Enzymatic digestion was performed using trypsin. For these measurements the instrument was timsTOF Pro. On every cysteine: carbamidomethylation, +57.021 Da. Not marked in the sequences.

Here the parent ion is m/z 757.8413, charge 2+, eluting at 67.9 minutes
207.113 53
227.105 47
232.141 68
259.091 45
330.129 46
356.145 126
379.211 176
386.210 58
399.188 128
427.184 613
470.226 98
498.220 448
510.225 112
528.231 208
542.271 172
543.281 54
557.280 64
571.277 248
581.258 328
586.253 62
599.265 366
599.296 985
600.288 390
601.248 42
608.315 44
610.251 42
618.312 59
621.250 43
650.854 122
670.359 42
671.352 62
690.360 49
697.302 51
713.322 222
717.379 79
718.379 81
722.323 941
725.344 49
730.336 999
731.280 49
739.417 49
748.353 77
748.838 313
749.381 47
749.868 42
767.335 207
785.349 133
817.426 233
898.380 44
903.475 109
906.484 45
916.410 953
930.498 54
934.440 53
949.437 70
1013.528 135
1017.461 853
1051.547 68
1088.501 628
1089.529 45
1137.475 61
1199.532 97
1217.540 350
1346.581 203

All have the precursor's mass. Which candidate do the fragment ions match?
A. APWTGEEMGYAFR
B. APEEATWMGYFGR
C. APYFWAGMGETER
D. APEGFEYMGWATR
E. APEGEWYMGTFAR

The answer is B, APEEATWMGYFGR.

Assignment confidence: 0.99
Assignments: 232.141 [y2 +GR]; 379.211 [y3 +F]; 542.271 [y4 +Y]; 599.296 [y5 +G]; 730.336 [y6 +M]; 916.410 [y7 +W]; 1017.461 [y8 +T]; 1088.501 [y9 +A]; 1217.540 [y10 +E]; 1346.581 [y11 +E]; 722.323 [y12^2+ +P]; 427.184 [b4]; 498.220 [b5 +A]; 599.265 [b6 +T]; 785.349 [b7 +W]; 1199.532 [y10-18]; 581.258 [b6-18]; 767.335 [b7-18]; 898.380 [b8-18]; 399.188 [a4]; 470.226 [a5]; 748.838 [p-18^2+]; 227.105 [internal PE]; 259.091 [internal EE]; 330.129 [internal EEA]; 356.145 [internal PEE]; 528.231 [internal PEEAT]